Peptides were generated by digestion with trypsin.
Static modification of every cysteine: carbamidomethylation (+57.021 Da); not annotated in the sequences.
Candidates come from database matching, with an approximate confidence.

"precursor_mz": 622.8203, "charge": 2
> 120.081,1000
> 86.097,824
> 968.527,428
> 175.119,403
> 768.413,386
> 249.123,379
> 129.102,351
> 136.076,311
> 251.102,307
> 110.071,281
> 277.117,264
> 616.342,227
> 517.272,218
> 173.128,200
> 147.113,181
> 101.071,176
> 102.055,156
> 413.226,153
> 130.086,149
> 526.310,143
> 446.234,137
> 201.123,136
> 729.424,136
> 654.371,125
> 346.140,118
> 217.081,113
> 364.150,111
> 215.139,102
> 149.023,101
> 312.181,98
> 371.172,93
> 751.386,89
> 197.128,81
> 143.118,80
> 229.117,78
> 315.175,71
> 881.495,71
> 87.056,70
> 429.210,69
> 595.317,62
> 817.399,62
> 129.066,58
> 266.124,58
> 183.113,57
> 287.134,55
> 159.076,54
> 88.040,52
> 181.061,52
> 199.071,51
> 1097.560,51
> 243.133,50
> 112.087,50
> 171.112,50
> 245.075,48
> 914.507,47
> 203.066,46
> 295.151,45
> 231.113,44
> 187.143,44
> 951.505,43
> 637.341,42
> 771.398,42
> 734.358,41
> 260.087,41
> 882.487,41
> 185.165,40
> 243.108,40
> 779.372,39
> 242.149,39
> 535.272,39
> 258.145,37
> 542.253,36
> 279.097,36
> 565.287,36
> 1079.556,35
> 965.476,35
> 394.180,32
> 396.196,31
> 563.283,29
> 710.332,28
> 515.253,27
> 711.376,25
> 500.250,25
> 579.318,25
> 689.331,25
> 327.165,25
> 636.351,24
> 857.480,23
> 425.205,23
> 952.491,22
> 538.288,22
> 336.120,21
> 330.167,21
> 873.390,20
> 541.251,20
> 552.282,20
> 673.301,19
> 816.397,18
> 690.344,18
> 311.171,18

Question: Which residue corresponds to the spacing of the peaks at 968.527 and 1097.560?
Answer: The difference is 129.033, which corresponds to glutamate (E), residue mass 129.043.

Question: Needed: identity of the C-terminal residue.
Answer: Arginine, i.e. R.

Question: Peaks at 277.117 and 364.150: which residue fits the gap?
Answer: The peaks are 87.033 apart, matching serine (S) with residue mass 87.032.

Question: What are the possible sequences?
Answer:
1) FESLNQLTHR [near certain, 99%]

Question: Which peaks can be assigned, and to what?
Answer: 175.119 is y1, 312.181 is y2, 413.226 is y3, 526.310 is y4, 654.371 is y5, 768.413 is y6, 881.495 is y7, 968.527 is y8, 1097.560 is y9, 277.117 is b2, 364.150 is b3, 295.151 is y2-NH3, 396.196 is y3-NH3, 636.351 is y5-H2O, 637.341 is y5-NH3, 751.386 is y6-NH3, 951.505 is y8-NH3, 1079.556 is y9-H2O, 346.140 is b3-H2O, 249.123 is a2, 173.128 is internal-SL-CO, 183.113 is internal-SL-H2O, 187.143 is internal-LT-CO, 197.128 is internal-LT-H2O, 199.071 is internal-ES-H2O, 201.123 is internal-SL, 215.139 is internal-LT, 217.081 is internal-ES, 242.149 is internal-QL, 243.108 is internal-NQ, 330.167 is internal-ESL, 86.097 is Imm-L/I, 87.056 is Imm-N, 101.071 is Imm-Q, 102.055 is Imm-E, 110.071 is Imm-H, 112.087 is Imm-R-NH3, 120.081 is Imm-F

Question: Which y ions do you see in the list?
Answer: y1, y2, y3, y4, y5, y6, y7, y8 and y9.

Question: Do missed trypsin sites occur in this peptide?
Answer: No missed cleavages.

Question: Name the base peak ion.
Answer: The signal at m/z 120.081 corresponds to Imm-F, namely the immonium ion of phenylalanine.